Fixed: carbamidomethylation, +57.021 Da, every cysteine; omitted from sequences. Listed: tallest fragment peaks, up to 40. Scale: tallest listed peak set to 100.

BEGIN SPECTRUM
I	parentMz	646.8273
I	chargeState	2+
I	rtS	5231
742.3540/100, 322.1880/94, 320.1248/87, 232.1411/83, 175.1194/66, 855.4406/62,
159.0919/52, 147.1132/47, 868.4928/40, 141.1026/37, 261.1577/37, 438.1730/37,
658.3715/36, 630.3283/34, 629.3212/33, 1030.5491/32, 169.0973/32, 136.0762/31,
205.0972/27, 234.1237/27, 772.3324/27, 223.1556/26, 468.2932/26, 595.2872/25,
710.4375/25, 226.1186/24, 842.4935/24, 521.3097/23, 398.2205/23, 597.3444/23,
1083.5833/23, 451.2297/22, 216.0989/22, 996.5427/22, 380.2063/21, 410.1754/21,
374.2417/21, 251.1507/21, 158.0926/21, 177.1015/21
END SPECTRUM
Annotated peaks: y1 147.1132, y2 261.1577, y3 374.2417, y4 521.3097, y5 658.3715, y7 842.4935, b2 205.0972, b3 320.1248, b7 772.3324, a2 177.1015, internal ALH 322.1880, internal LHF 398.2205
Best hit: FGDMALHFLNK (0.99)
Molecular formula: C60H89N15O15S
Calculated monoisotopic mass: 1291.6383 Da
Precursor mass error: +1.3 ppm
Explained intensity: 32%
Cleavages seen: 8 of 10
Source protein: T-complex protein 1 subunit theta (791084, A1YM11)
Protein positions: 297-307
Taxon: Bombyx mori
Neutral mass: 1291.640 Da
Order taken from the database: F1-G2, A5-L6

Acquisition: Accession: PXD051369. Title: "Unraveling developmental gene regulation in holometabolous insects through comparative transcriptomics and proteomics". The sample material stems from Bombyx mori. Conditions of this sample: material: whole animal; time: pupa, day 3 post-pupation; stage: pupa. Proteolytic enzyme: trypsin. The measurements used Orbitrap Exploris 480 as the mass spectrometer and HCD for fragmentation.